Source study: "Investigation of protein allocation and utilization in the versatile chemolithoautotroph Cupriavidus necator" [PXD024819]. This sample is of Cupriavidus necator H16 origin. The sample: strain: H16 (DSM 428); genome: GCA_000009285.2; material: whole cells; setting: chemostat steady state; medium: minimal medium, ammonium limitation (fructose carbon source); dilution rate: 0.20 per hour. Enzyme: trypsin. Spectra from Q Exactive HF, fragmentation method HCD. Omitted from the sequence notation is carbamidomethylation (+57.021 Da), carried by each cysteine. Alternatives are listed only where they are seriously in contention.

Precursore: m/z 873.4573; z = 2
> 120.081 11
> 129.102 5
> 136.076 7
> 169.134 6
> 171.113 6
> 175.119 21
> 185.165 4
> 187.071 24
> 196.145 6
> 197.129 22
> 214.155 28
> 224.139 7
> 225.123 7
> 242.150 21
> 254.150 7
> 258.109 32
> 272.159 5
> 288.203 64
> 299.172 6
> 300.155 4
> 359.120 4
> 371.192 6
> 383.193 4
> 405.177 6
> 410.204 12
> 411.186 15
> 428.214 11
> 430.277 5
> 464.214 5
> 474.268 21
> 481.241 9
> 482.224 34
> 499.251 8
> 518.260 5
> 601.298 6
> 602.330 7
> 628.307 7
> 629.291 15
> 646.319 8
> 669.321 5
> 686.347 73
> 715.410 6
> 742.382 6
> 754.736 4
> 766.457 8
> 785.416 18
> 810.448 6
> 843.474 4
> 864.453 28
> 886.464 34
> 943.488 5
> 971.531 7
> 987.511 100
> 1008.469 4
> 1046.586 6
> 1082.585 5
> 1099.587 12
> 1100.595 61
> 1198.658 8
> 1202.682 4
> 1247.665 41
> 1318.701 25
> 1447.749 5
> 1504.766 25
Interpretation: QLGEAFITTVPDADLR - 99%
Modifications: none | Molecular formula: C77H124N20O26 | Observed mass: 1744.900 Da
Peak annotations: 120.081 (imm(F)) | 169.134 (internal VP-CO) | 171.113 (internal LG) | 175.119 (y1) | 187.071 (internal GE) | 197.129 (internal VP) | 214.155 (a2) | 224.139 (b2-H2O) | 225.123 (b2-NH3) | 242.150 (b2) | 258.109 (internal GEA) | 288.203 (y2) | 299.172 (b3) | 300.155 (internal LGE) | 371.192 (internal LGEA) | 383.193 (internal VPDA) | 405.177 (internal GEAF) | 410.204 (b4-H2O) | 411.186 (b4-NH3) | 428.214 (b4) | 474.268 (y4) | 481.241 (b5-H2O) | 482.224 (b5-NH3) | 499.251 (b5) | 628.307 (b6-H2O) | 629.291 (b6-NH3) | 646.319 (b6) | 669.321 (y6-NH3) | 686.347 (y6) | 742.382 (b7-NH3) | 785.416 (y7) | 864.453 (p-H2O 2+) | 886.464 (y8) | 943.488 (b9-H2O) | 987.511 (y9) | 1082.585 (y10-H2O) | 1100.595 (y10) | 1247.665 (y11) | 1318.701 (y12) | 1447.749 (y13) | 1504.766 (y14)